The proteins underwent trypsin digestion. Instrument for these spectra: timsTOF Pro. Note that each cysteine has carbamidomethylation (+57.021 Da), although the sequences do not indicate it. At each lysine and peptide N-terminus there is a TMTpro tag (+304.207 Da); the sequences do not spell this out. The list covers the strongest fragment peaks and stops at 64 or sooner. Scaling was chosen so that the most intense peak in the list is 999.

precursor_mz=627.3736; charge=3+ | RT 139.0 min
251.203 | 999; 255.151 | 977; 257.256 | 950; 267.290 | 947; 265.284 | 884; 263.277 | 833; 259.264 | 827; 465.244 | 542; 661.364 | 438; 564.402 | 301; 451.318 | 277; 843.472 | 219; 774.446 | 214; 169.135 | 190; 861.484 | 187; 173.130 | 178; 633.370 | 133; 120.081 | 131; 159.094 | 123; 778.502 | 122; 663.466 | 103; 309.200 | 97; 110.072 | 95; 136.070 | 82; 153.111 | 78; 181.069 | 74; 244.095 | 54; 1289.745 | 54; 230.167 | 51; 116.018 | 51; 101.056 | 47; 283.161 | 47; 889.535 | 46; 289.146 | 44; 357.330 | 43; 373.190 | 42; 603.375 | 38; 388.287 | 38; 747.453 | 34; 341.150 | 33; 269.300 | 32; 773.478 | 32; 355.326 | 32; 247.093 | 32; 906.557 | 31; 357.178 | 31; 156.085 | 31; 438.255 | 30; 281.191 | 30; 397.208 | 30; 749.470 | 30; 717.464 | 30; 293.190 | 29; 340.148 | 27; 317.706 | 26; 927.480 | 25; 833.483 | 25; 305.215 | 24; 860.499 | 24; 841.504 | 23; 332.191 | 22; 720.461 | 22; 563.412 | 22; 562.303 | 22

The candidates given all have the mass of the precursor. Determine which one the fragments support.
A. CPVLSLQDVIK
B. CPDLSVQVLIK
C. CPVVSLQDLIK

Choice A (CPVLSLQDVIK).

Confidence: 0.99
Peak identities:
- intact tag, 305.215
- internal LQD, 357.178
- y1, 451.318
- b1, 465.244
- b2, 562.303
- y2, 564.402
- a3, 633.370
- b3, 661.364
- y3, 663.466
- b4, 774.446
- y4, 778.502
- a5, 833.483
- b5-H2O, 843.472
- b5, 861.484
- y5-NH3, 889.535
- y5, 906.557